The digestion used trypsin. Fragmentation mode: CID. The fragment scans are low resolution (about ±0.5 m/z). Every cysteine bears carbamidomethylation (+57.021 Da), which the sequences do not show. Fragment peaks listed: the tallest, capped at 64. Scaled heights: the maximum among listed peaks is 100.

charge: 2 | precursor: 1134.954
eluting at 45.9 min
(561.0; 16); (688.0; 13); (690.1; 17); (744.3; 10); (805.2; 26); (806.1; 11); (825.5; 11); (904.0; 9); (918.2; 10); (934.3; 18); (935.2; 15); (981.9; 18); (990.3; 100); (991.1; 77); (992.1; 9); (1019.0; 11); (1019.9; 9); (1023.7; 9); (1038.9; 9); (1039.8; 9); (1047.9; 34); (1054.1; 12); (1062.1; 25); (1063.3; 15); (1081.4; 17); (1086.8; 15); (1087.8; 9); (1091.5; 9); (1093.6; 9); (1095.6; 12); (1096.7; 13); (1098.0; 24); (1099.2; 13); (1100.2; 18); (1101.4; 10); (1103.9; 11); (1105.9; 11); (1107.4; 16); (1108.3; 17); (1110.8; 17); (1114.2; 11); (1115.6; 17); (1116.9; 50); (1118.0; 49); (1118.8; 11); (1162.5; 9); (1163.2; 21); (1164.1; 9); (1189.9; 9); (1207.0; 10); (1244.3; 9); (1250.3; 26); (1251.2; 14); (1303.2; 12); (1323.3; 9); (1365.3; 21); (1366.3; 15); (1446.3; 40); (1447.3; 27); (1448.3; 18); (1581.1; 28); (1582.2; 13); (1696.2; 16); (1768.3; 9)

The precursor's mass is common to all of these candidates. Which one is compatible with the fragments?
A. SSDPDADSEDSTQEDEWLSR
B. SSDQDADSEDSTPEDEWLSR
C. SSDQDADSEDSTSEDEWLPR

The peptide is SSDPDADSEDSTQEDEWLSR (A). b and y ions with a match: 16 for A, 9 for B and 5 for C.

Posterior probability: 99%
Fragment assignments: y17++ at 990.3; b14-H2O at 1446.3; y18++ at 1047.9; b14-H2O 13C at 1447.3; y10 at 1250.3; y6 at 805.2; y8 at 1062.1; y9 at 1163.2; y11 at 1365.3; y7 at 934.3; y5 at 690.1; y4 at 561.0; y8 13C at 1063.3; y11 13C at 1366.3; y10 13C at 1251.2; b7 at 688.0; y6 13C at 806.1; b10 at 1019.0; y9 13C at 1164.1; b9 at 904.0; b10 13C at 1019.9